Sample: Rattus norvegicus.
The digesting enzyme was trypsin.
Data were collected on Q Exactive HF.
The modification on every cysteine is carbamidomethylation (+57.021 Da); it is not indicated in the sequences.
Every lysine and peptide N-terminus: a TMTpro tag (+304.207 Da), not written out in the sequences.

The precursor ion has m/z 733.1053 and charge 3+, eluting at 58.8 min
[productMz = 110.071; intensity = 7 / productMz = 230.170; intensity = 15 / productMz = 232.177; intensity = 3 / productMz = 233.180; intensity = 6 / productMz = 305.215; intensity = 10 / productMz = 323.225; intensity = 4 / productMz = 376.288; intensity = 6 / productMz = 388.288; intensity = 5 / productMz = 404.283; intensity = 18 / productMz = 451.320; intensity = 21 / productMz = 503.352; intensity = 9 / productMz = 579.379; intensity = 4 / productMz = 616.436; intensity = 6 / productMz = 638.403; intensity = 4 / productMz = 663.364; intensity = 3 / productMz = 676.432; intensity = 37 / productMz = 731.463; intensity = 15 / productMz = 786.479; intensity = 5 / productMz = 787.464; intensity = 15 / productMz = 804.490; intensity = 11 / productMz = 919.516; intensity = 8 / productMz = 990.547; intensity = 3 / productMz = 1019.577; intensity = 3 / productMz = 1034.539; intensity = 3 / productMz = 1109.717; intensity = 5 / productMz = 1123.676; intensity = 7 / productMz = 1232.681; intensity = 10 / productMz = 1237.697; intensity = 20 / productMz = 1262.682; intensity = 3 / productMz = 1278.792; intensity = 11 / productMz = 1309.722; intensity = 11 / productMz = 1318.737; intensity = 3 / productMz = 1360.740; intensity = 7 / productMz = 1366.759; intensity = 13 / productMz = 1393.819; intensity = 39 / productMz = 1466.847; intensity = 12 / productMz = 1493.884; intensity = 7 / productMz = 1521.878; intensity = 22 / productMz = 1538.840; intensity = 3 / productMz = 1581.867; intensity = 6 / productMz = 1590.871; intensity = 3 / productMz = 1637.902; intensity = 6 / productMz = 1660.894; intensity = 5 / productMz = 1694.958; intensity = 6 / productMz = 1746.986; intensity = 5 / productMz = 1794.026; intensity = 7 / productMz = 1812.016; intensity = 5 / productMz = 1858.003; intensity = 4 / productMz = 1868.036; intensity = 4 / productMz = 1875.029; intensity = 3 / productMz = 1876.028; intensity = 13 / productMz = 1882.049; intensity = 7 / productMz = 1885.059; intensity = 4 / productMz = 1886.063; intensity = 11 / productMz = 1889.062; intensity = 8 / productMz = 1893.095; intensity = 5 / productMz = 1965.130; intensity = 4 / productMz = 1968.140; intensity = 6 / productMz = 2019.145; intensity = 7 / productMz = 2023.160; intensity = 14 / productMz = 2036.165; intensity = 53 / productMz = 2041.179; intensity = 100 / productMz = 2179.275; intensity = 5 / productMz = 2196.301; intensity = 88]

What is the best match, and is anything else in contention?
VVLDKDDQPQK (almost certain, 99%)

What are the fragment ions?
451.320: y1, 579.379: y2, 676.432: y3, 804.490: y4, 919.516: y5, 1034.539: y6, 1466.847: y7, 1581.867: y8, 1694.958: y9, 1794.026: y10, 404.283: b1, 503.352: b2, 616.436: b3, 731.463: b4, 1278.792: b6, 1393.819: b7, 1521.878: b8, 1746.986: b10, 786.479: y4-H2O, 787.464: y4-NH3, 376.288: a1, 1493.884: a8, 663.364: internal DKD, 305.215: whole tag

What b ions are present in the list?
b1, b2, b3, b4, b6, b7, b8 and b10.

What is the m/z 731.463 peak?
At m/z 731.463 the ion is b4, which denotes the first 4 residues (VVLD), charge 1+.